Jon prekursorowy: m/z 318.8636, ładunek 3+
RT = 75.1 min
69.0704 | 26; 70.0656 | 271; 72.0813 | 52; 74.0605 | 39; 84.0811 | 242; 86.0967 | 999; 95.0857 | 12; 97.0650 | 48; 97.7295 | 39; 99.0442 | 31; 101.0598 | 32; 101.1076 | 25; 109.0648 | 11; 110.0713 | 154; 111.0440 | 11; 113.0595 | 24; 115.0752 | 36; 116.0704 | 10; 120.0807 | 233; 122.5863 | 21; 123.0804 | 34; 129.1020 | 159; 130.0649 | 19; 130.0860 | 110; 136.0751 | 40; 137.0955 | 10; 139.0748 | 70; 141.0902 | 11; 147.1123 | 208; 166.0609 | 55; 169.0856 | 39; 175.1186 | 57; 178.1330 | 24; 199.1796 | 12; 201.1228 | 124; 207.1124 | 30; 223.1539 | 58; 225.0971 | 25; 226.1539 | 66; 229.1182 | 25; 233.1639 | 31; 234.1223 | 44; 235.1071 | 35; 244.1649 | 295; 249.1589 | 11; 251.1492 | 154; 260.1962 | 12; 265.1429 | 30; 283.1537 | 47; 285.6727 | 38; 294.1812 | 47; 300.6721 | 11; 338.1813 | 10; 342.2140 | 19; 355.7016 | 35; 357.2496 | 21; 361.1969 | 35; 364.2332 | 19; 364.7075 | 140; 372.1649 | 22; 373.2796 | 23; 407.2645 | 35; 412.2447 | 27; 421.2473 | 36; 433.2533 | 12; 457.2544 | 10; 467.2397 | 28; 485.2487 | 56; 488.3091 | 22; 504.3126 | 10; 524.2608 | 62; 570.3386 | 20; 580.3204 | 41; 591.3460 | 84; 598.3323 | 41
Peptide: LLHSFLPK (very high)
Intensity explained: 73%
Bonds covered: 7 of 7
Observed mass: 953.569 Da
Order taken from the database: none
Peak identities:
m/z 86.10: Imm-L/I
m/z 244.16: y2
m/z 70.07: Imm-P
m/z 84.08: Imm-K-NH3
m/z 120.08: Imm-F
m/z 147.11: y1
m/z 129.10: y1-H2O
m/z 251.15: internal-LH
m/z 110.07: Imm-H
m/z 364.71: y6++
m/z 130.09: y1-NH3
m/z 591.35: y5
m/z 226.15: y2-H2O
m/z 223.15: internal-LH-CO
m/z 485.25: internal-LHSF
m/z 580.32: b5-H2O
m/z 598.33: b5
m/z 74.06: y1++
m/z 421.25: y7++
m/z 355.70: y6-H2O++
m/z 235.11: internal-SF
m/z 207.11: internal-SF-CO
m/z 412.24: y7-H2O++
m/z 101.11: Imm-K
m/z 225.10: internal-HS
m/z 372.16: internal-HSF
m/z 122.59: y2++
m/z 357.25: y3
m/z 570.34: a5
m/z 364.23: b3
m/z 199.18: a2
m/z 433.25: b4-H2O
m/z 504.31: y4
m/z 338.18: internal-LHS

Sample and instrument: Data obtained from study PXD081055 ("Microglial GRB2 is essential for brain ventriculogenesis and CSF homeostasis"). Origin (species): Mus musculus. Enzymatic digestion was performed using trypsin. Recorded with HCD fragmentation (instrument: Q Exactive Plus).